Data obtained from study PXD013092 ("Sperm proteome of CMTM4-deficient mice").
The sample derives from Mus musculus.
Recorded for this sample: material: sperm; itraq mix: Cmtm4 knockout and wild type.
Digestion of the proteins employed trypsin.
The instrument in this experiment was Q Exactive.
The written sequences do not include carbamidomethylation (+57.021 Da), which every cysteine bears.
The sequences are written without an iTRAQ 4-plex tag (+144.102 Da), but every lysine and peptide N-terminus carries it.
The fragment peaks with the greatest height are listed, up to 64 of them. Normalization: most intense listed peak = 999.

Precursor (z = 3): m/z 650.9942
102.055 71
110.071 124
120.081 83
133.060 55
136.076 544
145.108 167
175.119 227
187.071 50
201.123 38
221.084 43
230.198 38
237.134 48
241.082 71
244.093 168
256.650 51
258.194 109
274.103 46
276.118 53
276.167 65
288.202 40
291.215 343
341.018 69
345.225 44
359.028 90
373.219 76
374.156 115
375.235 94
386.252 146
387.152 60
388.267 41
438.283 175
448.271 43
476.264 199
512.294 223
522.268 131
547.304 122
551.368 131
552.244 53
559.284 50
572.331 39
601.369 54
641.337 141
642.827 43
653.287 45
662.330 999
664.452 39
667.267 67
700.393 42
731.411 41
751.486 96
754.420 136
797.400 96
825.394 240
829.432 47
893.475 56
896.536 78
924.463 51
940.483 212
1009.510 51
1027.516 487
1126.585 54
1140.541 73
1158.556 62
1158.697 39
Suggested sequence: ISMADYVSGELEHVTR
Match confidence: confident
Molecular formula: C81[13C]3H135N22[15N]O28S | Precursor mass error: -1.6 ppm | Matched intensity: 63% | Cleavages seen: 14 of 15 | Species: Mus musculus
Labelled peaks:
- y1 +R, 175.12
- y2 +T, 276.17
- y3 +V, 375.24
- y4 +H, 512.29
- y4++, 256.65
- y5 +E, 641.34
- y6 +L, 754.42
- y8 +GE, 940.48
- y9 +S, 1027.52
- y10 +V, 1126.59
- b1 +I, 258.19
- b2 +S, 345.23
- b3 +M, 476.26
- b4 +A, 547.30
- b5 +D, 662.33
- b6 +Y, 825.39
- b7 +V, 924.46
- y9-H2O, 1009.51
- a1, 230.20
- a3, 448.27
- a6, 797.40
- AD internal, 187.07
- VT internal, 201.12
- HV internal, 237.13
- SGE internal, 274.10
- imm E, 102.06
- imm H, 110.07
- imm Y, 136.08
- cleaved tag, 145.11